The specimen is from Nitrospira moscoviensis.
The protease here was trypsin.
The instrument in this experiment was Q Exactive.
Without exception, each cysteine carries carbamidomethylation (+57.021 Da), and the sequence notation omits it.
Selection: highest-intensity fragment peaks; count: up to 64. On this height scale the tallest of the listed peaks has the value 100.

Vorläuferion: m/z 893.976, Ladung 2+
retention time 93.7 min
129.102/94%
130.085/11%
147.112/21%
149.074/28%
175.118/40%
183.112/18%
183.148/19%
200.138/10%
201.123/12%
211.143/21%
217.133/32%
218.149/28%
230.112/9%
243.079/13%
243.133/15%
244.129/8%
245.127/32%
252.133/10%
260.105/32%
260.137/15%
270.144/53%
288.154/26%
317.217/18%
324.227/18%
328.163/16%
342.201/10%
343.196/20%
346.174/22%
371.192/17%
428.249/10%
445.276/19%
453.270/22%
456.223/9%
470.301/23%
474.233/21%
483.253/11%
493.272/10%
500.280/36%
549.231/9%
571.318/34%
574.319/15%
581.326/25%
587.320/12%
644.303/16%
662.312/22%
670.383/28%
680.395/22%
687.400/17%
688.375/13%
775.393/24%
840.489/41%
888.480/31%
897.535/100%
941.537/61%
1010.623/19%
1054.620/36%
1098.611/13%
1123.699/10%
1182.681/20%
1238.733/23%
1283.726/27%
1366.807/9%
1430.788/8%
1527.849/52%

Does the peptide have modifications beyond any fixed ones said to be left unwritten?
Nope.

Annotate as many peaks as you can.
175.118 y1 | 243.079 b2-NH3 | 260.105 b2 | 328.163 int(PFT-H2O) | 343.196 int(TQL) | 346.174 int(PFT) | 474.233 int(QPFT) | 483.253 y4-NH3 | 500.280 y4 | 571.318 y5 | 670.383 y6 | 840.489 y8 | 941.537 y9 | 1054.620 y10 | 1182.681 y11 | 1283.726 y12 | 1430.788 y13 | 1527.849 y14

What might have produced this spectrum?
1. MQPFTQLTGLVAPLDR 0.99
Probably mixed in: ISSMKDLLPILEQVAK, charge 2, m/z 893.01; its peaks: 147.112 y1 | 201.123 b2 | 218.149 y2 | 288.154 b3 | 317.217 y3 | 445.276 y4 | 574.319 y5 | 662.312 b6 | 687.400 y6 | 775.393 b7 | 888.480 b8 | 897.535 y8 | 1010.623 y9 | 1098.611 b10 | 1123.699 y10 | 1238.733 y11